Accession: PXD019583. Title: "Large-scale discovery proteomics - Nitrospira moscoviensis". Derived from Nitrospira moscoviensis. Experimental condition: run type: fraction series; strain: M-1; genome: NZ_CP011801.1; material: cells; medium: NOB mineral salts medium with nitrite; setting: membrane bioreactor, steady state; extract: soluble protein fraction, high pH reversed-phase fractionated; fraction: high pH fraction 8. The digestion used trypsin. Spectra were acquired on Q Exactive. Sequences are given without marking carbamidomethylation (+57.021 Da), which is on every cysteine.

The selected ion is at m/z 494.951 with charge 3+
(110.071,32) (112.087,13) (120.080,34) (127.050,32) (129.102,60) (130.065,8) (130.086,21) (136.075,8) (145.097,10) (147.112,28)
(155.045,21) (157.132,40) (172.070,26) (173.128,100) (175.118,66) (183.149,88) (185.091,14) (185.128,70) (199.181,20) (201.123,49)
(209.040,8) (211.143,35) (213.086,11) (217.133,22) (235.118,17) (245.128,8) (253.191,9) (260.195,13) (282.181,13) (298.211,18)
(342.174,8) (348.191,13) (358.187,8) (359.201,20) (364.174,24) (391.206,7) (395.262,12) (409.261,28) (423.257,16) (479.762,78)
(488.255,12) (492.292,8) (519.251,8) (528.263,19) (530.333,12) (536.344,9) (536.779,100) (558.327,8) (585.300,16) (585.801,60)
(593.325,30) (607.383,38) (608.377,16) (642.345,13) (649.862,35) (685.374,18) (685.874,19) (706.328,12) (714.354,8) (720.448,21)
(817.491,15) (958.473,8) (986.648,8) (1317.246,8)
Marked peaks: R-17 immonium = 112.087, F immonium = 120.080, a2 = 157.132, y1 = 175.118, b2 = 185.128, y2-17 = 245.128, b3 = 298.211, y3-17 = 342.174, y3 = 359.201, int FSR = 391.206, int ALLP = 395.262, y4 = 488.255, y9-17^2 = 528.263, y9^2 = 536.779, y5 = 585.300, y10^2 = 593.325, y11^2 = 649.862, y12^2 = 685.374, y12^2 M+1 = 685.874, int PFSRPE = 714.354, y8-17 = 958.473
Proposed peptide: LALLPFSRPEPSR
Reliability: 0.99
Modified residues: none
Molecular formula: C68H111N19O18
Theoretical neutral mass: 1481.8354 Da
Backbone bonds with an ion: 8 of 12
Protein match: Nitrogen regulation protein B (NITMOv2_3971, A0A0K2GHC1)
Protein's organism: Nitrospira moscoviensis
Neutral mass: 1481.831 Da